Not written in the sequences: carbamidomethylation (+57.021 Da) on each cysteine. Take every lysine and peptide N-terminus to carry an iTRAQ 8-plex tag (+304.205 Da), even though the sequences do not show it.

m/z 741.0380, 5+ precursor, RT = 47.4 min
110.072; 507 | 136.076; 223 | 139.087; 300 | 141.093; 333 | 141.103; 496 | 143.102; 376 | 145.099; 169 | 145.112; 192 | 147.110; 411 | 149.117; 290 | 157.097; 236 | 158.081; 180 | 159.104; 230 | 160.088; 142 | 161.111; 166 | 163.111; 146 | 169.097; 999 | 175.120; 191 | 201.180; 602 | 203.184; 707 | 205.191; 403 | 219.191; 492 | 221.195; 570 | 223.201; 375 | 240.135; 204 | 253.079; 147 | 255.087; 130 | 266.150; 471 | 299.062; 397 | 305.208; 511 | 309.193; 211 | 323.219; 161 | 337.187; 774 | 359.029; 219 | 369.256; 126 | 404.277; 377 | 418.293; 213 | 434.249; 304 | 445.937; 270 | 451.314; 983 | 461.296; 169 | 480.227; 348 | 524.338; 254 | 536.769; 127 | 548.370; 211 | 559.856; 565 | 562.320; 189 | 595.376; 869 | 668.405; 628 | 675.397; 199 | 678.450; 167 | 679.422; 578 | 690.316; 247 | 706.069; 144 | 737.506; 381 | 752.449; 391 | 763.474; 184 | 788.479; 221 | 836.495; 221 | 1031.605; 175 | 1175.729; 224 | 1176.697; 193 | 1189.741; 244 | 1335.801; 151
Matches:
1. KPAAAAAPAPAPAPAPAPAPAPPKEEK - probable
Modifications: only the fixed ones
Mass error: -5.8 ppm
Backbone bonds with an ion: 10 of 26
Neutral mass: 3700.154 Da
Stretches of unproven order: P2-A5, P8-A9, P10-A11, P12-A17, P18-A19, P20-A21, P22-E26
Ion assignments: 240.135 (internal PAA), 266.150 (internal PAP), 305.208 (intact tag), 337.187 (internal APAP), 369.256 (b1^2+), 445.937 (y6^3+), 451.314 (y1), 524.338 (b5^2+), 559.856 (b6^2+), 595.376 (b7^2+), 668.405 (y6^2+), 679.422 (b9^2+), 737.506 (b1), 752.449 (y8^2+), 763.474 (b11^2+), 836.495 (y10^2+), 1189.741 (b7), 1335.801 (y6)

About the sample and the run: The sample under study is from Sus scrofa domesticus. Recorded for this sample: run type: fraction series; strain: Duroc x Landrace x Large White crossbred; material: longissimus dorsi skeletal muscle; multiplexed diets: control (1.31% lysine), lysine deficiency (0.83% lysine), lysine rescue, pooled reference; fraction: 14. Digestion of the proteins employed trypsin. The measurements used Orbitrap Fusion as the mass spectrometer and HCD for fragmentation.